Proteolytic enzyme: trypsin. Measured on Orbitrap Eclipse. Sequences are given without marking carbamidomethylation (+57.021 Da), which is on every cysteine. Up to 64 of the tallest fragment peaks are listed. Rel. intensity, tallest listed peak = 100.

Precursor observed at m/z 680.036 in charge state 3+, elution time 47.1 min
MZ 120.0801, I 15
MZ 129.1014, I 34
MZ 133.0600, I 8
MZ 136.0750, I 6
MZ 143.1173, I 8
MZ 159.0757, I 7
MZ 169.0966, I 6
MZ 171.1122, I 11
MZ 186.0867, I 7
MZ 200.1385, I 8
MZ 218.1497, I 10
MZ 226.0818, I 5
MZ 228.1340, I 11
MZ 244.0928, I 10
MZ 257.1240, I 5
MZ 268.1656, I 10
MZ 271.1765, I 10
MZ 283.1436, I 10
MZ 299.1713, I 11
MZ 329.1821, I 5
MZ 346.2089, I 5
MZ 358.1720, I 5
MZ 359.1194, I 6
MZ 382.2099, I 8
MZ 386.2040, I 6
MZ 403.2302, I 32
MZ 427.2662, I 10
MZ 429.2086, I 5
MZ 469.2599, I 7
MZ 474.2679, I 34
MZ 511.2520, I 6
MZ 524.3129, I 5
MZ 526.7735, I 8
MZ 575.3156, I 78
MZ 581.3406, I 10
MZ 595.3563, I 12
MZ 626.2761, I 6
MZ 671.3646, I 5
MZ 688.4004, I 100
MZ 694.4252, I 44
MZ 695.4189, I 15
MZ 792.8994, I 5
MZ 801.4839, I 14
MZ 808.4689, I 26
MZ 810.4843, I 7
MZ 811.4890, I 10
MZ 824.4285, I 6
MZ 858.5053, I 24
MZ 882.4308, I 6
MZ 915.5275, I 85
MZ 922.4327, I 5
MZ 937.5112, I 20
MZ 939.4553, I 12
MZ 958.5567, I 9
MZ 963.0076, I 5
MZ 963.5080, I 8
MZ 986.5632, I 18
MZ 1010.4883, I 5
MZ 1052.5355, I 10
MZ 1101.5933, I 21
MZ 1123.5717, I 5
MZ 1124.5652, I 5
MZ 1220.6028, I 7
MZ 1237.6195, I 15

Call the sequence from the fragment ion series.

The precursor ion (m/z 680.036, charge 3+) has a neutral mass of 2037.086 Da.

The y-ion series, read from the C-terminus, with a start of 19.018 (water plus a proton):
y2 218.1497: +199.1319 = a gap that fits A + K (order open)
y3 346.2089: +128.0592 = Q
y4 403.2302: +57.0213 = G
y5 474.2679: +71.0377 = A
y6 575.3156: +101.0477 = T
y7 688.4004: +113.0848 = L/I
y8 801.4839: +113.0835 = L/I
y9 858.5053: +57.0214 = G
y10 915.5275: +57.0222 = G
y11 986.5632: +71.0357 = A
y12 1101.5933: +115.0301 = tentatively D
Interval from the last y ion to the full peptide (MH+): 936.50 = a gap of unknown composition

From the N-terminus, the b series, with one proton (1.007) as its origin:
b2 171.1122: +170.1049 = a gap that fits A + V, or G + L/I (order open)
b3 228.1340: +57.0218 = G
b4 299.1713: +71.0373 = A
b5 427.2662: +128.0949 = K
b7 595.3563: +168.0901 = a gap that fits A + P (order open)
b8 694.4252: +99.0689 = V
b9 808.4689: +114.0437 = N
b10 937.5112: +129.0423 = E
b11 1052.5355: +115.0243 = tentatively D
b12 1123.5717: +71.0362 = A
b ion 1237.6195: +114.0478 = tentatively N, or G + G

That gives <170.1049>GAK<168.0901>VNE<115.0243>AGGLLTAGQ<199.1319>; these steps do not settle the rest. Any L could be I.

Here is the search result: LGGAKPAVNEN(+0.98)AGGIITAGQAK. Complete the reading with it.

170.1049 = LG (calculated 170.106)
168.0901 = PA (calculated 168.090)
115.0243 = N(+0.98) (calculated 115.027)
199.1319 = AK (calculated 199.132)
Its calculated mass is 2037.085 Da, and the precursor gives 2037.086.

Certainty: almost certain
Matched peaks: 218.1497 -> y2, 346.2089 -> y3, 403.2302 -> y4, 474.2679 -> y5, 575.3156 -> y6, 688.4004 -> y7, 801.4839 -> y8, 858.5053 -> y9, 915.5275 -> y10, 986.5632 -> y11, 1101.5933 -> y12, 963.0076 -> y21++, 171.1122 -> b2, 228.1340 -> b3, 299.1713 -> b4, 427.2662 -> b5, 595.3563 -> b7, 694.4252 -> b8, 808.4689 -> b9, 937.5112 -> b10, 469.2599 -> b10++, 1052.5355 -> b11, 526.7735 -> b11++, 1123.5717 -> b12, 1237.6195 -> b14, 129.1014 -> y1-H2O, 329.1821 -> y3-NH3, 386.2040 -> y4-NH3, 1220.6028 -> b14-NH3, 143.1173 -> a2, 200.1385 -> a3, 271.1765 -> a4, 169.0966 -> internal-PA, 186.0867 -> internal-GQ, 226.0818 -> internal-NE-H2O, 244.0928 -> internal-NE, 257.1240 -> internal-AGQ, 268.1656 -> internal-PAV, 358.1720 -> internal-TAGQ, 359.1194 -> internal-NEN(+0.98), 382.2099 -> internal-PAVN, 511.2520 -> internal-PAVNE, 626.2761 -> internal-PAVNEN(+0.98), 963.5080 -> y21++ 13C, 1124.5652 -> b12 13C